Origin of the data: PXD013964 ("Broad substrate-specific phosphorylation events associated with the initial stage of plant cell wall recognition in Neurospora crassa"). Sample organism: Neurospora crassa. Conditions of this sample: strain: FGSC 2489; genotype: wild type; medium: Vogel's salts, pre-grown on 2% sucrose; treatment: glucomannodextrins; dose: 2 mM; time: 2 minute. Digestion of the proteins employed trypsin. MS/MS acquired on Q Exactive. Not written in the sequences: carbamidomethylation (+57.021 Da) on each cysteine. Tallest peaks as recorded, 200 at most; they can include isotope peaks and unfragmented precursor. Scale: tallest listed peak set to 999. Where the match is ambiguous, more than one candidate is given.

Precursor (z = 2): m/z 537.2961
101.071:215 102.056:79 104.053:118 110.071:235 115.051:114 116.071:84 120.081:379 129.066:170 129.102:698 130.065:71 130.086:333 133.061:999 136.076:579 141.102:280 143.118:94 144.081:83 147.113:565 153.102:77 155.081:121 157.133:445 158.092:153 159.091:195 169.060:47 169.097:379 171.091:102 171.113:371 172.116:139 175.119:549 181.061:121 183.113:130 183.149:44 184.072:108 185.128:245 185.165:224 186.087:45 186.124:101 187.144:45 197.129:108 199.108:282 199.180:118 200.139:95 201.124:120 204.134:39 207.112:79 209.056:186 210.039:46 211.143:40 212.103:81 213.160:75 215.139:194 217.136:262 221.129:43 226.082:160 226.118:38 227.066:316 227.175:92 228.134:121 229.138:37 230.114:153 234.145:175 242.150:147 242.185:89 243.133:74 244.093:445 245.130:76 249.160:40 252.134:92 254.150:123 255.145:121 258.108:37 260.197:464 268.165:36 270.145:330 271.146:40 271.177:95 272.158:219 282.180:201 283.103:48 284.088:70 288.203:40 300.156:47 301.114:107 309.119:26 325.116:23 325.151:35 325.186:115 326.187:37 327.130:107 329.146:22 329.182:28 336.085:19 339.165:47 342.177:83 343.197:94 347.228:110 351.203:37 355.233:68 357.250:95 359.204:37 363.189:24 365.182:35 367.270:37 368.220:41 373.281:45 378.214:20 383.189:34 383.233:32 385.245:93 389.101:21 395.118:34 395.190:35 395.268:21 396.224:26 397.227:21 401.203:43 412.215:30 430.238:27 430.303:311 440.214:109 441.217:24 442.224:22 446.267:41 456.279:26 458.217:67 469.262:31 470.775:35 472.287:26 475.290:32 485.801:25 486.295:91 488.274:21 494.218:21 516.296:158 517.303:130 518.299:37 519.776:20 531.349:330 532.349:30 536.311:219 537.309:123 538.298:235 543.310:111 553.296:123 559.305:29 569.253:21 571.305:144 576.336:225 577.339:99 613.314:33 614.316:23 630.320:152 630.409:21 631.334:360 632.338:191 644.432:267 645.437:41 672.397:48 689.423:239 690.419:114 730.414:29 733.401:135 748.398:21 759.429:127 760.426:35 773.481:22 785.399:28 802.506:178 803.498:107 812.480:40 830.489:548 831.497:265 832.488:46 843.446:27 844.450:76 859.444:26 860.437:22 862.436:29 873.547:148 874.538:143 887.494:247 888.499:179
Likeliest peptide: DQGELTGILK
How sure: 0.99
Other possibilities: nothing close
PTMs: none
Elemental formula: C46H80N12O17
Precursor mass error: +1.1 ppm
Bonds covered: 8 of 9
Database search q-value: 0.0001
Source protein: NADH-cytochrome b5 reductase 2 (mcr-1, Q7SFY2)
Position in protein: 322-331
Organism: Neurospora crassa
Order not shown by the fragments: D1-Q2
Peak labels: 147.113 is y1 | 260.197 is y2 | 373.281 is y3 | 430.303 is y4 | 531.349 is y5 | 644.432 is y6 | 773.481 is y7 | 830.489 is y8 | 244.093 is b2 | 301.114 is b3 | 129.102 is y1-H2O | 130.086 is y1-NH3 | 242.185 is y2-H2O | 812.480 is y8-H2O | 470.775 is y9-H2O++ | 226.082 is b2-H2O | 227.066 is b2-NH3 | 283.103 is b3-H2O | 284.088 is b3-NH3 | 254.150 is LTG-H2O internal | 272.158 is LTG internal | 300.156 is GEL internal | 385.245 is LTGI internal | 401.203 is GELT internal | 101.071 is imm(Q) | 102.056 is imm(E) | 532.349 is y5 M+1 | 645.437 is y6 M+1 | 831.497 is y8 M+1